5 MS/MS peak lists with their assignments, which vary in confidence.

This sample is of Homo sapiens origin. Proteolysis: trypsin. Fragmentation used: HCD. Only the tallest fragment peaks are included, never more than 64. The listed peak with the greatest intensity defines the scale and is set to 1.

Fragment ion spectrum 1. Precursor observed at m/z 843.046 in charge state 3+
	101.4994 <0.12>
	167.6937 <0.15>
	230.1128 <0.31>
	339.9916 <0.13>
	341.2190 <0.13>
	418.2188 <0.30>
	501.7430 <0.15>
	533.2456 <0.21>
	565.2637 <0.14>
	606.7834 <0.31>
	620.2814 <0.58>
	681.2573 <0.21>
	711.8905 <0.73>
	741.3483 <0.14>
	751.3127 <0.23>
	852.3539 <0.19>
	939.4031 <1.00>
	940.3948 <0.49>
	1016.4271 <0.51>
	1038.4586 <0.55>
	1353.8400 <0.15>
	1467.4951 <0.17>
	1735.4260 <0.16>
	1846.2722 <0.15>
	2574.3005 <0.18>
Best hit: VLQC(cam)QEEELTQMVSTMSDGWR (confidence 0.90)
Modified residues: carbamidomethylation on C4
Formula: C104H167N29O38S3
Matched intensity: 54%
Bond coverage: 9 of 20
Taxon: Homo sapiens
Stretches of unproven order: V1-Q3, C4-E8, L9-M12, G19-R21
Assignments:
	101.4994 <0.12> [?]
	167.6937 <0.15> [?]
	230.1128 <0.31> [TQ internal]
	339.9916 <0.13> [?]
	341.2190 <0.13> [b(3)+]
	418.2188 <0.30> [y(3)+]
	501.7430 <0.15> [?]
	533.2456 <0.21> [y(4)+]
	565.2637 <0.14> [?]
	606.7834 <0.31> [?]
	620.2814 <0.58> [y(5)+]
	681.2573 <0.21> [?]
	711.8905 <0.73> [?]
	741.3483 <0.14> [?]
	751.3127 <0.23> [y(6)+]
	852.3539 <0.19> [y(7)+]
	939.4031 <1.00> [y(8)+]
	940.3948 <0.49> [?]
	1016.4271 <0.51> [b(8)+]
	1038.4586 <0.55> [y(9)+]
	1353.8400 <0.15> [?]
	1467.4951 <0.17> [?]
	1735.4260 <0.16> [?]
	1846.2722 <0.15> [?]
	2574.3005 <0.18> [?]

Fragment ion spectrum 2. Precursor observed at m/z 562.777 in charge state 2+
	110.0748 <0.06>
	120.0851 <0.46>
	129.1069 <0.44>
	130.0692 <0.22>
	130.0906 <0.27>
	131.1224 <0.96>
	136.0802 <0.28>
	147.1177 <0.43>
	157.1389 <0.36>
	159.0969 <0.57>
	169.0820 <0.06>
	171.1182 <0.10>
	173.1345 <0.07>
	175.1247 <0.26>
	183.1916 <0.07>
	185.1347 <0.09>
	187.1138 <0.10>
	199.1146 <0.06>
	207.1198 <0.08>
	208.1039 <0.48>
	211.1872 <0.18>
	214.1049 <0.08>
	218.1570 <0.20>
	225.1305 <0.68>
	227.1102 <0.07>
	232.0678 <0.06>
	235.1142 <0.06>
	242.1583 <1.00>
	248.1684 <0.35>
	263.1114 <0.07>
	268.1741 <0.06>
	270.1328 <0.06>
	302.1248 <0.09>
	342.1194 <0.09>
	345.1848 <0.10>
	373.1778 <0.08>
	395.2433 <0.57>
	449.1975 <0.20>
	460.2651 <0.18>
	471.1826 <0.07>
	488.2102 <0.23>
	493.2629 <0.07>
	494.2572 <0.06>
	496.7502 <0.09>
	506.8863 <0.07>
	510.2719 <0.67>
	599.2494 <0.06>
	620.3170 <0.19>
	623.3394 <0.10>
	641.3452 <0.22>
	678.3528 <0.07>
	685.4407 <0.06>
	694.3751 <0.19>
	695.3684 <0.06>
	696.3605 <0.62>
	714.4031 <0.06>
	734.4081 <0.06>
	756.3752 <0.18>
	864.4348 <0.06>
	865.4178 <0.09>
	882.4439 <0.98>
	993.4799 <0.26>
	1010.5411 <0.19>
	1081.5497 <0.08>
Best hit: LQWWDFTK via the M+1 peak (confidence 0.30); else LQ(deam)WWDFTK (confidence 0.30); else anything else (confidence 0.40)
A deamidated peptide is hard to tell from a heavier isotope of the unmodified one.
Assignments for the leading candidate: none

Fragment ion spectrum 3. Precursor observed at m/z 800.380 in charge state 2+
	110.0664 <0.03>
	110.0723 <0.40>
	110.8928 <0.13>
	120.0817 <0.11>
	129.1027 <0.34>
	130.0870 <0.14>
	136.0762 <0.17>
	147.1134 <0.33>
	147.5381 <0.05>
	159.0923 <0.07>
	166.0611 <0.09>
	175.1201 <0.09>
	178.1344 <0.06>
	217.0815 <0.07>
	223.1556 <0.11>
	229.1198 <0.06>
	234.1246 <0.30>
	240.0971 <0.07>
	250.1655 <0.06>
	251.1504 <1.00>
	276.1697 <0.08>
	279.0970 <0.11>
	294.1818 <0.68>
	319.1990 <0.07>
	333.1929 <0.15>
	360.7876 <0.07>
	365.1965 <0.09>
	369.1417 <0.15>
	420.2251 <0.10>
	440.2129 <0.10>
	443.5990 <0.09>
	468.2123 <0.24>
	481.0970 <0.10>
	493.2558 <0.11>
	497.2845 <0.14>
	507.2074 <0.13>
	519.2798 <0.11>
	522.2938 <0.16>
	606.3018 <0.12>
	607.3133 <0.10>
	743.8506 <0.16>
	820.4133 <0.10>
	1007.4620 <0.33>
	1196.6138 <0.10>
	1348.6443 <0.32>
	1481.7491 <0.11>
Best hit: LHNQVNGTEWSWK via the M+1 peak (confidence 0.75); else LHNQVN(deam)GTEWSWK (confidence 0.10); else anything else (confidence 0.15)
Taxon: Homo sapiens
Assignments for the leading candidate:
	110.0664 <0.03> [?]
	110.0723 <0.40> [immonium H]
	110.8928 <0.13> [?]
	120.0817 <0.11> [?]
	129.1027 <0.34> [y(1)-H2O+]
	130.0870 <0.14> [y(1)-NH3+]
	136.0762 <0.17> [?]
	147.1134 <0.33> [y(1)+]
	147.5381 <0.05> [?]
	159.0923 <0.07> [immonium W]
	166.0611 <0.09> [?]
	175.1201 <0.09> [?]
	178.1344 <0.06> [?]
	217.0815 <0.07> [?]
	223.1556 <0.11> [a(2)+]
	229.1198 <0.06> [?]
	234.1246 <0.30> [?]
	240.0971 <0.07> [?]
	250.1655 <0.06> [?]
	251.1504 <1.00> [b(2)+]
	276.1697 <0.08> [?]
	279.0970 <0.11> [?]
	294.1818 <0.68> [?]
	319.1990 <0.07> [?]
	333.1929 <0.15> [y(2)+]
	360.7876 <0.07> [?]
	365.1965 <0.09> [b(3)+]
	369.1417 <0.15> [?]
	420.2251 <0.10> [y(3)+]
	440.2129 <0.10> [?]
	443.5990 <0.09> [?]
	468.2123 <0.24> [?]
	481.0970 <0.10> [?]
	493.2558 <0.11> [b(4)+]
	497.2845 <0.14> [?]
	507.2074 <0.13> [?]
	519.2798 <0.11> [?]
	522.2938 <0.16> [?]
	606.3018 <0.12> [y(4)+]
	607.3133 <0.10> [?]
	743.8506 <0.16> [?]
	820.4133 <0.10> [?]
	1007.4620 <0.33> [y(8)+]
	1196.6138 <0.10> [?]
	1348.6443 <0.32> [y(11)+]
	1481.7491 <0.11> [?]

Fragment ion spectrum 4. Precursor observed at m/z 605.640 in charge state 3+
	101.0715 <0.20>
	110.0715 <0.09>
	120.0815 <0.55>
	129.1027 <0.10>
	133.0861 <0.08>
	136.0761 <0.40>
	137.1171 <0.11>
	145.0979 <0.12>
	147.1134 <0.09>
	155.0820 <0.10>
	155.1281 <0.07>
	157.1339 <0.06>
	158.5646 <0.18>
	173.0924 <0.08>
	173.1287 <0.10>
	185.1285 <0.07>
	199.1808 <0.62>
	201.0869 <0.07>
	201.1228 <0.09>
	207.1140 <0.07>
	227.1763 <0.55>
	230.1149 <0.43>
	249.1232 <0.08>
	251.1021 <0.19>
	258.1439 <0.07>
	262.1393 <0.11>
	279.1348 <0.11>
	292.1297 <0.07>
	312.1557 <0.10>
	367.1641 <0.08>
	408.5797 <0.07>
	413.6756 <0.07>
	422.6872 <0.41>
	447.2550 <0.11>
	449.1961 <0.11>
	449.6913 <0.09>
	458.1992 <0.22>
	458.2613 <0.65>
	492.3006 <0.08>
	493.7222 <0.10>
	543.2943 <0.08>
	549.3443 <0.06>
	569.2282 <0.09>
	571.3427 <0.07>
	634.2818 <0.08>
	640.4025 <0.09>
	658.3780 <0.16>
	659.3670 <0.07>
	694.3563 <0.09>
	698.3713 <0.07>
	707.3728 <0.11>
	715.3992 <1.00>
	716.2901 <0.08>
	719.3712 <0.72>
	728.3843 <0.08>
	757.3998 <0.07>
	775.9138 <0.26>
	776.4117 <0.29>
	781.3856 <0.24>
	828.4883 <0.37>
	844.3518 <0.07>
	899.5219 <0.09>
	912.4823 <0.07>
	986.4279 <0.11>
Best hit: QHTDSFQAALGSLPVDK via the M+1 peak (confidence 0.90)
Modified residues: none
Formula: C79H124N22O27
Matched intensity: 47%
Bond coverage: 11 of 16
Taxon: Homo sapiens
Stretches of unproven order: Q1-S5, P14-V15
Assignments:
	101.0715 <0.20> [a(1)+]
	110.0715 <0.09> [immonium H]
	120.0815 <0.55> [immonium F]
	129.1027 <0.10> [y(1)-H2O+]
	133.0861 <0.08> [?]
	136.0761 <0.40> [?]
	137.1171 <0.11> [?]
	145.0979 <0.12> [?]
	147.1134 <0.09> [y(1)+]
	155.0820 <0.10> [?]
	155.1281 <0.07> [?]
	157.1339 <0.06> [AL-CO internal]
	158.5646 <0.18> [?]
	173.0924 <0.08> [?]
	173.1287 <0.10> [SL-CO internal]
	185.1285 <0.07> [AL internal]
	199.1808 <0.62> [?]
	201.0869 <0.07> [?]
	201.1228 <0.09> [SL internal]
	207.1140 <0.07> [?]
	227.1763 <0.55> [?]
	230.1149 <0.43> [?]
	249.1232 <0.08> [?]
	251.1021 <0.19> [?]
	258.1439 <0.07> [LGS internal]
	262.1393 <0.11> [y(2)+]
	279.1348 <0.11> [?]
	292.1297 <0.07> [?]
	312.1557 <0.10> [PVD internal]
	367.1641 <0.08> [?]
	408.5797 <0.07> [?]
	413.6756 <0.07> [b(7)-H2O++]
	422.6872 <0.41> [b(7)++]
	447.2550 <0.11> [?]
	449.1961 <0.11> [b(8)-H2O++]
	449.6913 <0.09> [b(8)-NH3++]
	458.1992 <0.22> [b(8)++]
	458.2613 <0.65> [y(4)+]
	492.3006 <0.08> [?]
	493.7222 <0.10> [b(9)++]
	543.2943 <0.08> [?]
	549.3443 <0.06> [?]
	569.2282 <0.09> [b(5)+]
	571.3427 <0.07> [y(5)+]
	634.2818 <0.08> [?]
	640.4025 <0.09> [?]
	658.3780 <0.16> [y(6)+]
	659.3670 <0.07> [?]
	694.3563 <0.09> [?]
	698.3713 <0.07> [y(7)-NH3+]
	707.3728 <0.11> [?]
	715.3992 <1.00> [y(7)+]
	716.2901 <0.08> [b(6)+]
	719.3712 <0.72> [?]
	728.3843 <0.08> [?]
	757.3998 <0.07> [?]
	775.9138 <0.26> [?]
	776.4117 <0.29> [?]
	781.3856 <0.24> [?]
	828.4883 <0.37> [y(8)+]
	844.3518 <0.07> [b(7)+]
	899.5219 <0.09> [y(9)+]
	912.4823 <0.07> [?]
	986.4279 <0.11> [b(9)+]

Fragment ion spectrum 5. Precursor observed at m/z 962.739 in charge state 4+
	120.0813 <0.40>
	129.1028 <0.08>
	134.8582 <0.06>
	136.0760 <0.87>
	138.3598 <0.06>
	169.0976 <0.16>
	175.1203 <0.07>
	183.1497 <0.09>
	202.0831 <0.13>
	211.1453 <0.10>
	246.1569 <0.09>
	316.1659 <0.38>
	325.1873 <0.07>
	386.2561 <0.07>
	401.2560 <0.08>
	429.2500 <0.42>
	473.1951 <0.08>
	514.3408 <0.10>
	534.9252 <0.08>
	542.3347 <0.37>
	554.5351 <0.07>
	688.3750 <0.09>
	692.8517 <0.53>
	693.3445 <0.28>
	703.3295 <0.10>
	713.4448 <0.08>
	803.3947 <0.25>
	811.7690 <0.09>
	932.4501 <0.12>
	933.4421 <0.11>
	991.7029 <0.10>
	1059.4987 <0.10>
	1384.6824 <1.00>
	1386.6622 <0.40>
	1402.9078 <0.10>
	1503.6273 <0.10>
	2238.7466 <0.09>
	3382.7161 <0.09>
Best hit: NSEAAMLQELNFGAYLGLPAFLLPLNQEDNTNLAR (confidence 0.60); else anything else (confidence 0.40)
Assignments:
	120.0813 <0.40> [immonium F]
	129.1028 <0.08> [?]
	134.8582 <0.06> [?]
	136.0760 <0.87> [immonium Y]
	138.3598 <0.06> [?]
	169.0976 <0.16> [PA internal]
	175.1203 <0.07> [y(1)+]
	183.1497 <0.09> [LP-CO internal]
	202.0831 <0.13> [b(2)+]
	211.1453 <0.10> [LP internal]
	246.1569 <0.09> [y(2)+]
	316.1659 <0.38> [PAF internal]
	325.1873 <0.07> [PLN internal]
	386.2561 <0.07> [?]
	401.2560 <0.08> [?]
	429.2500 <0.42> [LPAF internal]
	473.1951 <0.08> [b(5)+]
	514.3408 <0.10> [?]
	534.9252 <0.08> [?]
	542.3347 <0.37> [PAFLL internal]
	554.5351 <0.07> [?]
	688.3750 <0.09> [y(6)+]
	692.8517 <0.53> [y(12)++]
	693.3445 <0.28> [?]
	703.3295 <0.10> [?]
	713.4448 <0.08> [?]
	803.3947 <0.25> [y(7)+]
	811.7690 <0.09> [?]
	932.4501 <0.12> [y(8)+]
	933.4421 <0.11> [?]
	991.7029 <0.10> [?]
	1059.4987 <0.10> [?]
	1384.6824 <1.00> [y(12)+]
	1386.6622 <0.40> [?]
	1402.9078 <0.10> [?]
	1503.6273 <0.10> [?]
	2238.7466 <0.09> [?]
	3382.7161 <0.09> [?]